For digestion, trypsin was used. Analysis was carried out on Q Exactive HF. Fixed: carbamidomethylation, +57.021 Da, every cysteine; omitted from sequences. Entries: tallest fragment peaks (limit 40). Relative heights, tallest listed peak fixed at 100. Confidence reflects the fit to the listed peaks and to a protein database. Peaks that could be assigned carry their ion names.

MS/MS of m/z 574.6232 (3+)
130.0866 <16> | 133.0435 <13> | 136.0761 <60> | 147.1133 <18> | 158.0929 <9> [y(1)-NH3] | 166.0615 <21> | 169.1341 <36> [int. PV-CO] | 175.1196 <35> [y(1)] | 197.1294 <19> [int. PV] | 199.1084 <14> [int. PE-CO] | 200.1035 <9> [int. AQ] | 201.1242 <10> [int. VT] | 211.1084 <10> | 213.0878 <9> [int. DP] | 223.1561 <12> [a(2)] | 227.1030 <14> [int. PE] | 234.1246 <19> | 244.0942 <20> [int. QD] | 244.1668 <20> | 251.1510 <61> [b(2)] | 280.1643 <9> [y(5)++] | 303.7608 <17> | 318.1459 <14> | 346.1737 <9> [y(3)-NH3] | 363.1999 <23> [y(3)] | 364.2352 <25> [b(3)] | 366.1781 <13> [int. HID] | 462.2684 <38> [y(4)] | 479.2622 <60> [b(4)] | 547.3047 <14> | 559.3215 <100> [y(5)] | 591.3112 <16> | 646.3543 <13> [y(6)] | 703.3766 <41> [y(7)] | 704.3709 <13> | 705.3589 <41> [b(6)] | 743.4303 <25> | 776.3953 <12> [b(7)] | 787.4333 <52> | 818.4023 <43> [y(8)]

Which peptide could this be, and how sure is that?
* IHIDPEAQDGSPVTSR (prob. 99%)

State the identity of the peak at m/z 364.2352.
The annotation at m/z 364.2352 is b(3), which stands for the first 3 residues (IHI), charge 1+.

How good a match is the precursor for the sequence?
Theoretical m/z = 574.6200, thus error = +5.7 ppm.

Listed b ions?
b2, b3, b4, b6 and b7.

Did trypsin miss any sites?
None present.